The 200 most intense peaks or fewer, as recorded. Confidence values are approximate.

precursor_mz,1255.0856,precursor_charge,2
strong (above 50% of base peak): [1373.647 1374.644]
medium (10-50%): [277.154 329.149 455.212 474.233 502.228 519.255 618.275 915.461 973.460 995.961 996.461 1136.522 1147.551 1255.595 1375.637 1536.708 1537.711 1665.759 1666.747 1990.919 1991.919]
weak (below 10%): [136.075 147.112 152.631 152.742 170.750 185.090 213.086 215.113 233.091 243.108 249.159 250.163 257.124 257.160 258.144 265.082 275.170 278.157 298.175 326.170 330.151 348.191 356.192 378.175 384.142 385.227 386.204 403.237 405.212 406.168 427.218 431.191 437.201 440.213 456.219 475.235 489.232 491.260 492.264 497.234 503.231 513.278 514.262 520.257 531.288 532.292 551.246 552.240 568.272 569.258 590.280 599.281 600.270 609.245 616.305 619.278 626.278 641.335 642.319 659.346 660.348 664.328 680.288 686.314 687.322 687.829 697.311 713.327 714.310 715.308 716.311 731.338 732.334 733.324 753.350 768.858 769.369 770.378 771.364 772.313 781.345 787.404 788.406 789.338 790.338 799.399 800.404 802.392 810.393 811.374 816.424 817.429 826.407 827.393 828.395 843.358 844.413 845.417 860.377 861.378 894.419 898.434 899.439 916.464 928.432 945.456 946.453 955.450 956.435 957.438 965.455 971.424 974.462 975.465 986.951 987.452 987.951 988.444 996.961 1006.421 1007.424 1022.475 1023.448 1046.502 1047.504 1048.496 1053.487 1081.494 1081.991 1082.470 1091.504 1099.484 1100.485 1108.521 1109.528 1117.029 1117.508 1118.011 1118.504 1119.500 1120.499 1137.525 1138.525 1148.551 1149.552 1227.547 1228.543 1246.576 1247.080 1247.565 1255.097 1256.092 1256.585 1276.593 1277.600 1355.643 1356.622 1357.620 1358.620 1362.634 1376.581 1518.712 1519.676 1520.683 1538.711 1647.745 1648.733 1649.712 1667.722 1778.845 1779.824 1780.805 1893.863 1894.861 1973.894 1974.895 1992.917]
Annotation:
m/z 147.112: y1 +K
m/z 275.170: y2 +Q
m/z 531.288: y4 +QQ
m/z 659.346: y5 +Q
m/z 787.404: y6 +Q
m/z 915.461: y7 +Q
m/z 1046.502: y8 +M
m/z 1147.551: y9 +T
m/z 1276.593: y10 +E
m/z 1373.647: y11 +P
m/z 687.322: y11 2+
m/z 1536.708: y12 +Y
m/z 768.858: y12 2+
m/z 1665.759: y13 +E
m/z 1778.845: y14 +I
m/z 1893.863: y15 +D
m/z 1990.919: y16 +P
m/z 995.961: y16 2+
m/z 1081.494: y18 2+ +GN
m/z 277.154: b2 +YL
m/z 348.191: b3 +A
m/z 405.212: b4 +G
m/z 519.255: b5 +N
m/z 616.305: b6 +P
m/z 731.338: b7 +D
m/z 844.413: b8 +I
m/z 973.460: b9 +E
m/z 1136.522: b10 +Y
m/z 257.160: y2-H2O
m/z 258.144: y2-NH3
m/z 386.204: y3-NH3
m/z 513.278: y4-H2O
m/z 514.262: y4-NH3
m/z 642.319: y5-NH3
m/z 898.434: y7-NH3
m/z 1355.643: y11-H2O
m/z 1356.622: y11-NH3
m/z 1519.676: y12-NH3
m/z 1647.745: y13-H2O
m/z 1648.733: y13-NH3
m/z 1973.894: y16-NH3
m/z 986.951: y16-H2O 2+
m/z 987.452: y16-NH3 2+
m/z 502.228: b5-NH3
m/z 599.281: b6-NH3
m/z 713.327: b7-H2O
m/z 714.310: b7-NH3
m/z 826.407: b8-H2O
m/z 827.393: b8-NH3
m/z 955.450: b9-H2O
m/z 956.435: b9-NH3
m/z 1119.500: b10-NH3
m/z 249.159: a2
m/z 491.260: a5
m/z 816.424: a8
m/z 1108.521: a10
m/z 1246.576: p-NH3 2+
m/z 185.090: int. PD-CO
m/z 213.086: int. PD
m/z 243.108: int. AGN
m/z 257.124: int. QQ
m/z 326.170: int. PDI
m/z 356.192: int. LAGN
m/z 440.213: int. NPDI
m/z 455.212: int. PDIE
m/z 618.275: int. PDIEY
m/z 715.308: int. PETMQQ
m/z 136.075: imm. Y
m/z 250.163: a2 13C
m/z 278.157: b2 13C
m/z 456.219: int. PDIE 13C
m/z 492.264: a5 13C
m/z 503.231: b5-NH3 13C
m/z 520.257: b5 13C
m/z 532.292: y4 13C
m/z 619.278: int. PDIEY 13C
m/z 660.348: y5 13C
m/z 687.829: y11 2+ 13C
m/z 716.311: int. PETMQQ 13C
m/z 788.406: y6 13C
m/z 817.429: a8 13C
m/z 828.395: b8-NH3 13C
m/z 845.417: b8 13C
m/z 899.439: y7-NH3 13C
m/z 916.464: y7 13C
m/z 957.438: b9-NH3 13C
m/z 974.462: b9 13C
m/z 975.465: b9 13C2
m/z 987.951: y16-NH3 2+ 13C
m/z 996.461: y16 2+ 13C
m/z 996.961: y16 2+ 13C2
m/z 1047.504: y8 13C
m/z 1081.991: y18 2+ 13C
m/z 1109.528: a10 13C
m/z 1120.499: b10-NH3 13C
m/z 1137.525: b10 13C
m/z 1138.525: b10 13C2
m/z 1148.551: y9 13C
m/z 1149.552: y9 13C2
m/z 1247.080: p-NH3 2+ 13C
m/z 1277.600: y10 13C
m/z 1357.620: y11-NH3 13C
m/z 1358.620: y11-NH3 13C2
m/z 1374.644: y11 13C
m/z 1375.637: y11 13C2
m/z 1520.683: y12-NH3 13C
m/z 1537.711: y12 13C
m/z 1538.711: y12 13C2
m/z 1894.861: y15 13C
m/z 1974.895: y16-NH3 13C
m/z 1991.919: y16 13C
m/z 1992.917: y16 13C2
Shortlist:
* YLAGNPDIEYPETMQQQQQQK [0.99]
Chemical formula: C108H165N29O38S | Precursor mass error: -1.0 ppm | Intensity explained: 75% | Residues whose order the peaks leave open: Y1-L2

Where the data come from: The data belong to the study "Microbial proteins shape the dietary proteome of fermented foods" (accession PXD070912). Conditions of this sample: material: tempeh; extract: SDS lysate, S-Trap tryptic peptides. Protein digestion was performed with trypsin. The fragmentation method was HCD, and the measurements were made on Orbitrap Exploris 480.